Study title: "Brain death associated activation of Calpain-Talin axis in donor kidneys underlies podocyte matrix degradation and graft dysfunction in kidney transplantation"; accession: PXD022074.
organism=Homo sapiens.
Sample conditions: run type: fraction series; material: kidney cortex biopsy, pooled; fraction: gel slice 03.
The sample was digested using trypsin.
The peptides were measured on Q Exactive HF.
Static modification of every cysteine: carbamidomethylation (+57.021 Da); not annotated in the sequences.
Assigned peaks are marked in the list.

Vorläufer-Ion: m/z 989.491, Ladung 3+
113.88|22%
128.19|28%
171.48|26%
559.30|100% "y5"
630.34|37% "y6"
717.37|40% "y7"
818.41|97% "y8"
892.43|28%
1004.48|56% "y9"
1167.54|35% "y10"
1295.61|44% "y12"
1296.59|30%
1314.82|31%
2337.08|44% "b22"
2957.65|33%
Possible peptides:
1. GSPQDLVTKDITDTSIGAYWTSAPGMVR (confidence 90%)
Modified residues: none | Chemical formula: C129H204N34O44S | Matched intensity: 70% | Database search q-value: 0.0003 | Source protein: Collagen alpha-1(XII) chain (COL12A1, Q99715) | Residues: 906-933 | Neutral mass: 2965.451 Da